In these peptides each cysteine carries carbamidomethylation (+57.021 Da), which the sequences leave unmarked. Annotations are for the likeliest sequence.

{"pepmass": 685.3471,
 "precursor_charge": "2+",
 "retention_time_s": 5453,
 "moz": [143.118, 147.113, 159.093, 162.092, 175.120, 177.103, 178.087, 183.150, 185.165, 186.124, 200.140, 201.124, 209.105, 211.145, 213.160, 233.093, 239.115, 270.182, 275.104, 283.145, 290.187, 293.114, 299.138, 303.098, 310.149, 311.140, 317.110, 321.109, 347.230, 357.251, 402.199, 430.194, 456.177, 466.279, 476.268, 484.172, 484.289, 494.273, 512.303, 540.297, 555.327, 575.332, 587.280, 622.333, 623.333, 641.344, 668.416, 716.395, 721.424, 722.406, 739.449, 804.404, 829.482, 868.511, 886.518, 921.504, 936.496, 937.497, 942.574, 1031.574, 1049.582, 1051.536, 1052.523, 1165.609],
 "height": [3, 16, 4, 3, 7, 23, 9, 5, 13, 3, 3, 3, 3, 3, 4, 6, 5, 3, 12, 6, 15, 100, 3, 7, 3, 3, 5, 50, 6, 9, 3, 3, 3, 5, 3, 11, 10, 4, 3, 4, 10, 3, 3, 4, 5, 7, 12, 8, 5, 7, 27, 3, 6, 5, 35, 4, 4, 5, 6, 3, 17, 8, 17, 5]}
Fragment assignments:
147.113  y1 +K
347.230  y3 +TV
484.289  y4 +H
555.327  y5 +A
668.416  y6 +L
739.449  y7 +A
886.518  y8 +F
1049.582  y9 +Y
321.109  b2 +[+42.0106]-DY
484.172  b3 +Y
466.279  y4-18
868.511  y8-18
1031.574  y9-18
303.098  b2-18
293.114  a2
456.177  a3
201.124  int. TV
209.105  int. AH
239.115  int. HT
283.145  int. YF-28
311.140  int. YF
Possible peptides: {"[+42.0106]-DYYFALAHTVK": "80%"}
Measured neutral mass: 1368.680 Da

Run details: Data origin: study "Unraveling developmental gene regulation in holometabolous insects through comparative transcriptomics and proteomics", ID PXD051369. The sample is from Bombyx mori. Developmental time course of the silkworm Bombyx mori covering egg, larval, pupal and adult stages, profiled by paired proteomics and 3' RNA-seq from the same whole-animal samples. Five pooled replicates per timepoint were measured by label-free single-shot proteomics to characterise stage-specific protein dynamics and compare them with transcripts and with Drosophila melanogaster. The sample: material: whole animal; time: pupa, day 3 post-pupation; stage: pupa. The proteins were cleaved with trypsin. Instrument: Orbitrap Exploris 480 (fragmentation by HCD).